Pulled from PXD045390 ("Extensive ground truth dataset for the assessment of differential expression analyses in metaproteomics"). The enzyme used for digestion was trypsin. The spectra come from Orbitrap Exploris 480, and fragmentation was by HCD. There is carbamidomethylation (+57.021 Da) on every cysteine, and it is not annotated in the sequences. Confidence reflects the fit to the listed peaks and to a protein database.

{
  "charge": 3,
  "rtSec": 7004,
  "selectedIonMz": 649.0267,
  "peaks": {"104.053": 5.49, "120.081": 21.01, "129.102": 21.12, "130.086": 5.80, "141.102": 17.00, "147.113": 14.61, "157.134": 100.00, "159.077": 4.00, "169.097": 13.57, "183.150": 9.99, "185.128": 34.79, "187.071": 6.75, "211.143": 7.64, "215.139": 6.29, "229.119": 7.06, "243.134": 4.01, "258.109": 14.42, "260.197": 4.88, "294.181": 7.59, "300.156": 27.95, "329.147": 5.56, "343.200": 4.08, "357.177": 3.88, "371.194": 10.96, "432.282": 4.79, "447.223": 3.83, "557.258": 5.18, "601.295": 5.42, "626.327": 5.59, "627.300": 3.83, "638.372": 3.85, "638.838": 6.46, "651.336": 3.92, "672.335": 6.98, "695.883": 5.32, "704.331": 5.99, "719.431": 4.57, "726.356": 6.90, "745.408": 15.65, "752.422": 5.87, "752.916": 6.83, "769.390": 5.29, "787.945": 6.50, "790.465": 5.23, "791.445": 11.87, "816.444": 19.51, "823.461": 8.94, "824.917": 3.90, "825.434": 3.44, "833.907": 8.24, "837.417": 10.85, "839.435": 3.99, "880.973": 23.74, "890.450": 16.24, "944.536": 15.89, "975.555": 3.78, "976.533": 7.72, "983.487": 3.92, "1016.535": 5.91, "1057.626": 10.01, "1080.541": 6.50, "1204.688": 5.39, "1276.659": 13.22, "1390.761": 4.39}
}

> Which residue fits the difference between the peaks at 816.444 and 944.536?
gap=128.092; residue=lysine (K); residue mass=128.095

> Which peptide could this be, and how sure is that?
* ALDAAIDAFLKAPTDATLK: 99%

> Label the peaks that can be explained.
120.081 (immonium F); 129.102 (y1-H2O); 130.086 (y1-NH3); 147.113 (y1); 157.134 (a2); 159.077 (internal DA-CO); 185.128 (b2); 187.071 (internal DA); 215.139 (internal TL); 229.119 (internal LD); 258.109 (internal DAA); 260.197 (y2); 300.156 (b3); 343.200 (a4); 371.194 (b4); 432.282 (y4); 447.223 (internal IDAF); 638.372 (y12^2+); 695.883 (y13^2+); 745.408 (y7); 752.422 (y14^2+); 752.916 (y14^2+ 13C); 787.945 (y15^2+); 816.444 (y8); 823.461 (y16^2+); 880.973 (y17^2+); 944.536 (y9); 1057.626 (y10); 1204.688 (y11); 1390.761 (y13)
Probably mixed in: APLENFPVDKWDEIFK (3+, m/z 650.00): 169.097 (b2); 294.181 (y2); 651.336 (y5); 672.335 (b6); 769.390 (b7); 837.417 (y6); 983.487 (b9); 1080.541 (y8); 1276.659 (y10)